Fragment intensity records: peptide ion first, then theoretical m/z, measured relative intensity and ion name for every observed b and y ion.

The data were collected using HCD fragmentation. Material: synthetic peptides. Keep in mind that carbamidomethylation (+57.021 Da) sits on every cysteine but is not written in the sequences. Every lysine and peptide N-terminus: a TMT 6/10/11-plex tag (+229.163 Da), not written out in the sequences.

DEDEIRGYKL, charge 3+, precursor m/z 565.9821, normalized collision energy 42
132.102 (4) y1
345.197 (37) b1
433.276 (25) y5++
474.240 (20) b2
489.360 (25) y2
489.819 (68) y6++
494.251 (11) b6++
522.762 (2) b7++
554.340 (34) y7++
589.267 (100) b3
604.293 (2) b8++
611.853 (6) y8++
652.423 (9) y3
676.375 (16) y9++
709.445 (40) y4
718.309 (63) b4
831.393 (7) b5
1207.579 (2) b8

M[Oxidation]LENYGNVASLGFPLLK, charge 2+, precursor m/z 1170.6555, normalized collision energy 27
376.276 (60) y1
377.206 (14) b1
489.360 (20) y2
490.290 (7) b2
619.332 (19) b3
699.497 (100) y4
733.375 (10) b4
846.565 (14) y5
896.439 (18) b5
903.586 (46) y6
953.460 (5) b6
1016.671 (14) y7
1067.503 (9) b7
1103.703 (30) y8
1166.571 (20) b8
1174.740 (28) y9
1237.608 (15) b9
1273.808 (4) y10
1324.641 (6) b10
1387.851 (4) y11
1437.724 (8) b11
1444.873 (9) y12
1494.746 (3) b12
1607.936 (3) y13
1641.814 (11) b13
1721.979 (4) y14
1965.035 (4) b16

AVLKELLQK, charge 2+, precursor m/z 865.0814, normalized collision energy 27
301.207 (28) b1
376.276 (100) y1
400.276 (39) b2
500.334 (8) b5++
504.334 (62) y2
513.360 (26) b3
556.876 (9) b6++
608.905 (11) y6++
613.418 (13) b7++
617.418 (38) y3
665.447 (22) y7++
677.447 (31) b8++
714.981 (36) y8++
730.502 (42) y4
859.545 (36) y5
870.618 (33) b4
999.660 (41) b5
1112.744 (17) b6
1216.803 (13) y6
1225.828 (31) b7
1329.887 (19) y7
1353.887 (42) b8
1428.955 (18) y8

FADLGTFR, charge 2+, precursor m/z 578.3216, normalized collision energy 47
175.119 (68) y1
322.187 (12) y2
377.239 (28) b1
423.235 (4) y3
448.276 (17) b2
480.257 (8) y4
563.303 (100) b3
593.341 (65) y5
676.387 (13) b4
708.367 (3) y6
733.408 (22) b5
779.405 (5) y7
834.456 (3) b6

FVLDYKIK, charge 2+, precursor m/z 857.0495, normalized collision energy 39
376.276 (70) y1
377.239 (100) b1
476.307 (65) b2
489.360 (45) y2
505.344 (46) y4++
562.858 (4) y5++
589.391 (23) b3
612.873 (17) b6++
619.400 (5) y6++
668.934 (6) y7++
669.415 (10) b7++
704.418 (88) b4
846.618 (17) y3
867.481 (12) b5
1009.681 (50) y4
1124.708 (17) y5
1224.739 (16) b6
1237.792 (19) y6
1336.860 (13) y7
1337.823 (10) b7

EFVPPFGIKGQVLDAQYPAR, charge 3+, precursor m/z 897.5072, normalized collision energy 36
175.119 (16) y1
343.209 (11) y3
359.213 (33) b1
506.272 (72) y4
605.350 (90) b3
634.331 (3) y5
702.402 (5) b4
705.368 (62) y6
737.447 (10) b9++
765.958 (5) b10++
787.946 (9) y12++
820.395 (7) y7
829.987 (9) b11++
844.488 (5) y13++
872.999 (7) y14++
879.521 (8) b12++
933.479 (10) y8
936.063 (4) b13++
946.524 (8) b6
993.577 (21) b14++
995.060 (22) y16++
1003.545 (5) b7
1029.095 (5) b15++
1032.547 (5) y9
1043.586 (100) y17++
1093.120 (14) y18++
1160.606 (3) y10
1166.654 (4) y19++
1174.656 (4) b17++
1217.627 (22) y11
1258.701 (3) b19++
1574.885 (2) y12
1744.991 (3) y14

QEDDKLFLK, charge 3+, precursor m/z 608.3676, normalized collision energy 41
120.081 (5) imm F
358.229 (41) b1
376.276 (100) y1
487.271 (25) b2
489.360 (52) y2
537.795 (27) b5++
553.889 (92) y5++
594.337 (37) b6++
602.298 (66) b3
611.402 (43) y6++
636.428 (72) y3
667.871 (45) b7++
668.916 (15) y7++
717.325 (97) b4
724.414 (15) b8++
733.437 (39) y8++
749.512 (37) y4

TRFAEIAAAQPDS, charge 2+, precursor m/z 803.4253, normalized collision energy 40
106.050 (3) y1
221.077 (24) y2
318.130 (66) y3
331.218 (4) b1
474.279 (33) b6++
487.319 (9) b2
509.798 (100) b7++
545.316 (94) b8++
580.835 (26) b9++
634.387 (2) b3
644.864 (7) b10++
705.424 (3) b4
834.467 (31) b5
947.551 (14) b6
1018.588 (21) b7
1089.625 (27) b8
1160.662 (18) b9
1288.721 (6) b10